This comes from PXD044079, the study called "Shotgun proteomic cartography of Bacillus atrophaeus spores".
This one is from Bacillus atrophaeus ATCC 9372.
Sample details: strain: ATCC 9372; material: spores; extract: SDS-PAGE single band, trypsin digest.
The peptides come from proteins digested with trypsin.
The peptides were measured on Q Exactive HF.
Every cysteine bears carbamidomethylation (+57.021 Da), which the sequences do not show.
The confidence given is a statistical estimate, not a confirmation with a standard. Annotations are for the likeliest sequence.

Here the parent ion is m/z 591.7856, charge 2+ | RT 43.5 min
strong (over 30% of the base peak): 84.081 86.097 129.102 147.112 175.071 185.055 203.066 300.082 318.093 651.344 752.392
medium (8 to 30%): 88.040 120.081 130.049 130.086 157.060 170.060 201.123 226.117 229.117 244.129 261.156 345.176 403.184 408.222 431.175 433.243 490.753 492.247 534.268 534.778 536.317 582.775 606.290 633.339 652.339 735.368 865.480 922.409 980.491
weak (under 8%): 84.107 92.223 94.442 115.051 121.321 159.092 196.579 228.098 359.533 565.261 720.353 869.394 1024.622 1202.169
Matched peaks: [(147.112, "y1"), (261.156, "y2"), (408.222, "y3"), (536.317, "y4"), (651.344, "y5"), (752.392, "y6"), (865.480, "y7"), (433.243, "y7++"), (980.491, "y8"), (490.753, "y8++"), (534.268, "y9++"), (203.066, "b2"), (318.093, "b3"), (431.175, "b4"), (922.409, "b8"), (129.102, "y1-H2O"), (130.086, "y1-NH3"), (244.129, "y2-NH3"), (633.339, "y5-H2O"), (735.368, "y6-NH3"), (185.055, "b2-H2O"), (300.082, "b3-H2O"), (88.040, "a1"), (175.071, "a2"), (403.184, "a4"), (582.775, "parent-H2O++"), (201.123, "int(DL-CO)"), (229.117, "int(DL)"), (345.176, "int(TDK)"), (492.247, "int(TDKF)"), (84.081, "imm. K-NH3"), (86.097, "imm. L/I"), (120.081, "imm. F")]
Rank 1: DSDLTDKFNK [0.99]
Modifications: none
Molecular formula: C50H79N13O20
Calculated monoisotopic mass: 1181.5564 Da
Mass error: +0.2 ppm
Protein: High affinity arginine ABC transporter binding lipoprotein (BATR1942_10300, A0ABM5LZ24)
Position in protein: 223-232